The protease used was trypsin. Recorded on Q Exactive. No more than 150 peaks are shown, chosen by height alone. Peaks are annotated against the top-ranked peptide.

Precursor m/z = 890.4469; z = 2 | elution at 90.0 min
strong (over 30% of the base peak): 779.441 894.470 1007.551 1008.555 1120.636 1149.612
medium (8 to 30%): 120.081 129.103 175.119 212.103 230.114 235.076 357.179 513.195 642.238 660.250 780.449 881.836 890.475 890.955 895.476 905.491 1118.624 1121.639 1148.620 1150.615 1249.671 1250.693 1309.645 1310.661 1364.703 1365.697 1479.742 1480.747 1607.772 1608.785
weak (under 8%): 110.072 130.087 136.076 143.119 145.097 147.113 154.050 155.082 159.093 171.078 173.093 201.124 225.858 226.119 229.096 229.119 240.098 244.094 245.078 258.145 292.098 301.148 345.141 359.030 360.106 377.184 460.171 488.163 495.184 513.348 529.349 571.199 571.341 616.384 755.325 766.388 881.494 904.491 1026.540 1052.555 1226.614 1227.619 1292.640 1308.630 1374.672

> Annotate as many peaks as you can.
m/z 1007.551: y8
m/z 894.470: y7
m/z 779.441: y6
m/z 1008.555: y8 iso1
m/z 1120.636: y9
m/z 1479.742: y12
m/z 175.119: y1
m/z 1364.703: y11
m/z 212.103: b3-H2O
m/z 1480.747: y12 iso1
m/z 1249.671: y10
m/z 780.449: y6 iso1
m/z 1121.639: y9 iso1
m/z 895.476: y7 iso1
m/z 1607.772: y14
m/z 660.250: b7
m/z 1365.697: y11 iso1
m/z 513.195: b6-H2O
m/z 230.114: b3
m/z 1608.785: y14 iso1
m/z 642.238: b7-H2O
m/z 136.076: immonium Y
m/z 616.384: y5
m/z 360.106: int(DDE)
m/z 173.093: b2
m/z 345.141: int(TGAD)
m/z 245.078: int(DE)
m/z 244.094: int(GAD)
m/z 755.325: b8-H2O
m/z 229.119: int(LD)
m/z 201.124: int(LD-CO)
m/z 145.097: a2
m/z 155.082: b2-H2O
m/z 301.148: b4

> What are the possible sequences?
ATGADDEILDYTNLLR (prob. 90%)

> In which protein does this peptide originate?
Importin N-terminal domain-containing protein (A0A3Q7GW39), residues 1148 to 1163.

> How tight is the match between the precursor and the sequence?
Theoretical m/z = 890.4416, thus error = +5.9 ppm.